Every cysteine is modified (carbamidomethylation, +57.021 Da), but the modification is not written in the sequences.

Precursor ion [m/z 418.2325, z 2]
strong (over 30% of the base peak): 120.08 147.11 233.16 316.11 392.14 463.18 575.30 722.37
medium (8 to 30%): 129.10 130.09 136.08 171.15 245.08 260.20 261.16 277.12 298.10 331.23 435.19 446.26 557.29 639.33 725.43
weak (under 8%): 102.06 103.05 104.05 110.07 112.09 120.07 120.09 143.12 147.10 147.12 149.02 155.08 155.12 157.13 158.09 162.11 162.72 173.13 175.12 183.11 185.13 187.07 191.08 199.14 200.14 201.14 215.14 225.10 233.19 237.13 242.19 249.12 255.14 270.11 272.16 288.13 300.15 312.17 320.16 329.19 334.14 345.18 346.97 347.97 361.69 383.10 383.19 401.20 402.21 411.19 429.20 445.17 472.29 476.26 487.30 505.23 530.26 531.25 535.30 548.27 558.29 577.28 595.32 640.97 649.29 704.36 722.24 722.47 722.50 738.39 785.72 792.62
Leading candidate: IFEDAIK - confident, 99%
Modified residues: none
Calculated monoisotopic mass: 834.4487 Da
Mass error: +2.1 ppm
Bonds covered: 6 of 6
Source protein: glutathione transferase (CHLRE_17g742300v5, A0A2K3CRU8)
Fragment matches: imm. F = 120.08; y6 = 722.37; a2 = 233.16; y5 = 575.30; internal EDA = 316.11; y1 = 147.11; internal FEDA = 463.18; internal FED = 392.14; y4 = 446.26; y3 = 331.23; y2 = 260.20; y1-H2O = 129.10; y1-NH3 = 130.09; internal FE = 277.12; internal EDA-H2O = 298.10; y5-H2O = 557.29; internal ED = 245.08; b2 = 261.16; internal FE-CO = 249.12; internal DAI = 300.15; internal AI-CO = 157.13; internal EDAI = 429.20; y2-H2O = 242.19; internal DA = 187.07; imm. E = 102.06; internal AI = 185.13; y6-H2O = 704.36; y6^2 = 361.69; b4 = 505.23

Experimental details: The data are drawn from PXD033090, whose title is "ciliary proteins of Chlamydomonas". The sample analysed here came from Chlamydomonas reinhardtii. Sample conditions: strain: 21gr (CC-1690, mt+); genotype: wild type; material: cilia. Proteins were proteolysed with trypsin. Which instrument and fragmentation? Q Exactive HF and HCD.